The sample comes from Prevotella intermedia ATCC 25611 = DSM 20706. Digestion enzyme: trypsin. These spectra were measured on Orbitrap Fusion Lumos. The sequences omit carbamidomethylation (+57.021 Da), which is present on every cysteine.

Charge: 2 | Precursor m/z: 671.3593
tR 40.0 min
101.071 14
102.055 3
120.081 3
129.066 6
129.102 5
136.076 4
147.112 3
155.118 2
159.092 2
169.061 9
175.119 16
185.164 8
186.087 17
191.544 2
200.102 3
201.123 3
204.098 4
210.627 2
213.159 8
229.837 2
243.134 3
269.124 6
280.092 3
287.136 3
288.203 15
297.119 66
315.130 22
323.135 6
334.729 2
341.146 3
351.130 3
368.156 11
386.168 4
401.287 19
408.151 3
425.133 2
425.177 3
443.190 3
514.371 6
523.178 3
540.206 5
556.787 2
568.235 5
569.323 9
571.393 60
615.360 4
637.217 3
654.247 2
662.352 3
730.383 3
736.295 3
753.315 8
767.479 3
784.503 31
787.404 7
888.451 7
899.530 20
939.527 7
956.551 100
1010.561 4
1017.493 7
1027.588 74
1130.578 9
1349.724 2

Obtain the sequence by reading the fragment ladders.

Precursor m/z 671.3593 at 2+ works out to 1340.704 Da neutral mass.

y ladder (C-terminus first), start = water + proton (19.018):
y1 175.119: +156.101 = R
y2 288.203: +113.084 = L/I
y3 401.287: +113.084 = L/I
y4 514.371: +113.084 = L/I
y5 571.393: +57.022 = G
y7 784.503: +213.110 = perhaps G + R, or N + V (order unknown)
y8 899.530: +115.027 = D
y9 956.551: +57.021 = G
y10 1027.588: +71.037 = A
What remains between the final y ion and the whole peptide (MH+)? 314.12 = perhaps Q + W (order unknown)

b ladder (N-terminus first), start = proton (1.007):
b 315.130: +314.123 = perhaps Q + W (order unknown)
b 386.168: +71.038 = A
b 443.190: +57.022 = G

So far the sequence reads <314.123>AGD<213.110>GLLLR, with masses in place of the unread parts. Any L could be I.

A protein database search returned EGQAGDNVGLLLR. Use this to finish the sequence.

314.123: EGQ, 314.123 by calculation
213.110: NV, 213.111 by calculation
Its calculated mass is 1340.705 Da, and the precursor gives 1340.704.

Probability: 0.99
Identified fragments:
  956.551 y9+
  1027.588 y10+
  297.119 b3-H2O+
  571.393 y5+
  784.503 y7+
  315.130 b3+
  899.530 y8+
  401.287 y3+
  186.087 internal GQ
  175.119 y1+
  288.203 y2+
  101.071 imm Q
  368.156 b4-H2O+
  569.323 y11-H2O++
  169.061 b2-H2O+
  753.315 b8-H2O+
  939.527 y9-NH3+
  514.371 y4+
  129.066 internal AG
  540.206 b6-H2O+
  1010.561 y10-NH3+
  386.168 b4+
  287.136 a3+
  200.102 internal QA
  425.177 b5-H2O+
  767.479 y7-NH3+
  102.055 a1+
  443.190 b5+
  662.352 precursor-H2O++
  654.247 b7-H2O+